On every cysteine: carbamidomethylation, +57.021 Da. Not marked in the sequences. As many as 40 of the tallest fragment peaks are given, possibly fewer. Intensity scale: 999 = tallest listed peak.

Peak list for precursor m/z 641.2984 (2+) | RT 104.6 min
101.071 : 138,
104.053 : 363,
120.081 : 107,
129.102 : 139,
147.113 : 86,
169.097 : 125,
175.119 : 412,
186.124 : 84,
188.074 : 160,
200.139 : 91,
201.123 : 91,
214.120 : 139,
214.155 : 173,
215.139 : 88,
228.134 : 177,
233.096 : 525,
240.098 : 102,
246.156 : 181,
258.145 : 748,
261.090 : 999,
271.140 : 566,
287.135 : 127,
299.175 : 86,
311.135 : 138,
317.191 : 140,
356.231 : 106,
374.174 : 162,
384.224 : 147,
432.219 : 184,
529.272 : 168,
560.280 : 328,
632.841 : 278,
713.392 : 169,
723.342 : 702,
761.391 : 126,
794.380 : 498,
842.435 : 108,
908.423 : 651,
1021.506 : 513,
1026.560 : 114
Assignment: MELNAYQDAAR
Estimated confidence: 99%
Modifications: none | Mass error: +0.2 ppm | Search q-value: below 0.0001 | Measured neutral mass: 1280.582 Da | Order taken from the database: M1-E2
Fragment ions: 261.09 is b2, 723.34 is y6, 908.42 is y8, 233.10 is a2, 1021.51 is y9, 794.38 is y7, 175.12 is y1, 104.05 is M immonium, 560.28 is y5, 432.22 is y4, 246.16 is y2, 228.13 is internal LN, 374.17 is b3, 317.19 is y3, 101.07 is Q immonium, 200.14 is internal LN-CO

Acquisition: Recorded for this sample: organism: Synechococcus; treatment: cyanophage infection. Protease for the digest: trypsin. The spectra come from Q Exactive, and fragmentation was by HCD.